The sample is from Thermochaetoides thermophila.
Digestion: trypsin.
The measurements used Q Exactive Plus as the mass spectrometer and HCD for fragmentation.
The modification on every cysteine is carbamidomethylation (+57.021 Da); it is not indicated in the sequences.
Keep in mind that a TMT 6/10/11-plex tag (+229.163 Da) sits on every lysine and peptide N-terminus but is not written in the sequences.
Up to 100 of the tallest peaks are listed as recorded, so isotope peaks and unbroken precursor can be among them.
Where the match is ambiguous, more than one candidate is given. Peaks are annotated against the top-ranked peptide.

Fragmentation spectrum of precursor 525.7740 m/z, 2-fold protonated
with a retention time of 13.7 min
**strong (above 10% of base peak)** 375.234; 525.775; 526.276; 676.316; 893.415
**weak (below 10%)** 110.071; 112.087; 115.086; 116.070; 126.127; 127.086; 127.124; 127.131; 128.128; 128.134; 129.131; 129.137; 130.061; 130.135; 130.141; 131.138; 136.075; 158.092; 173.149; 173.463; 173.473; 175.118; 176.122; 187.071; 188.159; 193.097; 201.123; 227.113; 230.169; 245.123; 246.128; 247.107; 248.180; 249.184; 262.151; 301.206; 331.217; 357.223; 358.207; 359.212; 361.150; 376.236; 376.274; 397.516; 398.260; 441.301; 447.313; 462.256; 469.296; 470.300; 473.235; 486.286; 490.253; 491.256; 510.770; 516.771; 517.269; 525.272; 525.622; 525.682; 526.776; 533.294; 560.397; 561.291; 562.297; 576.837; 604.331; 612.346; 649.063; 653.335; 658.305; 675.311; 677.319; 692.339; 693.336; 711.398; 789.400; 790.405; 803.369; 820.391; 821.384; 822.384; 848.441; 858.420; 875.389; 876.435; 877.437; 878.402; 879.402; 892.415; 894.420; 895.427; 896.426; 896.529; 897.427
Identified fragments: y1 at 175.118; y2 at 262.151; y3 at 375.234; y6 at 692.339; b1 at 359.212; b2 at 490.253; b3 at 561.291; b4 at 676.316; b5 at 789.400; b6 at 876.435; y1-NH3 at 158.092; y2-NH3 at 245.123; y3-H2O at 357.223; y3-NH3 at 358.207; y4-NH3 at 473.235; y6-NH3 at 675.311; b4-H2O at 658.305; b6-H2O at 858.420; a1 at 331.217; a2 at 462.256; a3 at 533.294; a6 at 848.441; parent-H2O^2+ at 516.771; parent^2+ at 525.775; internal AD at 187.071; internal LS at 201.123; imm. R-NH3 at 112.087; intact tag at 230.169; tag reporter at 126.127; tag reporter at 127.124; tag reporter at 127.131; tag reporter at 128.128; tag reporter at 128.134; tag reporter at 129.131; tag reporter at 129.137; tag reporter at 130.135; tag reporter at 130.141; tag reporter at 131.138; y1 M+1 at 176.122; y2-NH3 M+1 at 246.128; y3 M+1 at 376.236; b2 M+1 at 491.256; parent-H2O^2+ M+1 at 517.269; parent^2+ M+1 at 526.276; parent^2+ M+2 at 526.776; b3 M+1 at 562.297; b4 M+1 at 677.319; b5 M+1 at 790.405; b6 M+1 at 877.437
Best candidate: EMADLSR
Match confidence: 99%
Close rivals: none close
PTMs: only the fixed ones | Monoisotopic mass: 1049.5378 Da | Mass error: -4.2 ppm | Share of listed intensity explained: 79% | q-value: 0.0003 | Neutral mass: 1049.533 Da